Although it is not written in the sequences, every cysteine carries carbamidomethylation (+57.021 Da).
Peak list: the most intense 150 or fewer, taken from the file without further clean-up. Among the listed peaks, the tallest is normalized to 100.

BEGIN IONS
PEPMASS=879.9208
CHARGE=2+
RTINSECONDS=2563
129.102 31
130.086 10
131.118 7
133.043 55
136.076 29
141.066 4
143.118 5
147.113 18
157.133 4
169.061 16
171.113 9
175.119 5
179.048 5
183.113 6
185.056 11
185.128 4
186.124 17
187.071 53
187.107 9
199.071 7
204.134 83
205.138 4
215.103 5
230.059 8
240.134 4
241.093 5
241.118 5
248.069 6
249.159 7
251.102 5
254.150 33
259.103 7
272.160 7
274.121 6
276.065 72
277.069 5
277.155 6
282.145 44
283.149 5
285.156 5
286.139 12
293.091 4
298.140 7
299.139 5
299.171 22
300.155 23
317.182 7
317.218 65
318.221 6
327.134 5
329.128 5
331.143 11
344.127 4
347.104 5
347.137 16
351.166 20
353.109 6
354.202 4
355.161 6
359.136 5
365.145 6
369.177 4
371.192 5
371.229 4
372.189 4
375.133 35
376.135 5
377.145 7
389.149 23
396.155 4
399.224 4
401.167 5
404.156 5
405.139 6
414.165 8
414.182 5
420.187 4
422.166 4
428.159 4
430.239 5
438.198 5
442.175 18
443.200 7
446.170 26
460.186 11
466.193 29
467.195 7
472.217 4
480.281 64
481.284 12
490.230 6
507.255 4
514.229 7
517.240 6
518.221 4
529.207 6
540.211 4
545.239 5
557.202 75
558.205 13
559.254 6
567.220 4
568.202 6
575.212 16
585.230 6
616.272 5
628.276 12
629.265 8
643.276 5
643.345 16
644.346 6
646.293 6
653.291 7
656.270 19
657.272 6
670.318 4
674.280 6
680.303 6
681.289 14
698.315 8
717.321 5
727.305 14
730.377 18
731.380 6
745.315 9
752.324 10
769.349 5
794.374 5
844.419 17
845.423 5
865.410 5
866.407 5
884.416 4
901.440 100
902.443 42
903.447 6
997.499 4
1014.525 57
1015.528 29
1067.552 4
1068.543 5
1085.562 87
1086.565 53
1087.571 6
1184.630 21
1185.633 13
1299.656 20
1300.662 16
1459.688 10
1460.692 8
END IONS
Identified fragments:
mz,ion
129.102,y1-H2O
130.086,y1-NH3
133.043,imm. C(cam)
136.076,imm. Y
143.118,int. GL-CO
147.113,y1
157.133,int. AL-CO
169.061,b2-H2O
171.113,int. GL
185.128,int. AL
186.124,y2-H2O
187.071,b2
187.107,y2-NH3
204.134,y2
205.138,y2 M+1
215.103,int. DV
241.093,int. GNS-H2O
248.069,int. CD-CO
249.159,int. YL-CO
251.102,int. SY
259.103,int. GNS
272.160,a3
274.121,int. LC
276.065,int. CD
277.069,int. CD M+1
277.155,int. YL
282.145,b3-H2O
283.149,b3-H2O M+1
285.156,int. LGN
286.139,int. DVA
299.139,int. YY-CO
300.155,b3
317.218,y3
318.221,y3 M+1
327.134,int. YY
331.143,int. GLC
347.137,int. NSY-H2O
365.145,int. NSY
372.189,int. LGNS
375.133,int. CDV
376.135,int. CDV M+1
389.149,int. LCD
396.155,int. SYY-H2O
399.224,int. DVAL
414.165,int. SYY
422.166,int. GNSY
442.175,b4-H2O
446.170,int. GLCD
460.186,b4
480.281,y4
481.284,y4 M+1
557.202,b5-H2O
558.205,b5-H2O M+1
575.212,b5
643.345,y5
644.346,y5 M+1
656.270,b6-H2O
657.272,b6-H2O M+1
674.280,b6
717.321,a7
727.305,b7-H2O
730.377,y6
731.380,y6 M+1
745.315,b7
844.419,y7
845.423,y7 M+1
884.416,y8-NH3
901.440,y8
902.443,y8 M+1
903.447,y8 M+2
997.499,y9-NH3
1014.525,y9
1015.528,y9 M+1
1067.552,y10-H2O
1068.543,y10-NH3
1085.562,y10
1086.565,y10 M+1
1087.571,y10 M+2
1184.630,y11
1185.633,y11 M+1
1299.656,y12
1300.662,y12 M+1
1459.688,y13
1460.692,y13 M+1
Rank 1: EGLCDVALGNSYYLGK
P(correct): 99%
PTMs: only the fixed ones; Elemental formula: C77H119N19O26S; Theoretical neutral mass: 1757.8294 Da; Share of listed intensity explained: 78%; Bonds covered: 14 of 15; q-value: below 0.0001; Protein's organism: Aliivibrio salmonicida; Neutral mass: 1757.827 Da; Order not shown by the fragments: E1-G2

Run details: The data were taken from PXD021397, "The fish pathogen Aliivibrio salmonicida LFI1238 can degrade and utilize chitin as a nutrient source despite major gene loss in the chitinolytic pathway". The analysed material came from Aliivibrio salmonicida LFI1238. Enzymatic digestion was performed using trypsin. Mass spectrometer: Q Exactive. Fragmentation method: HCD.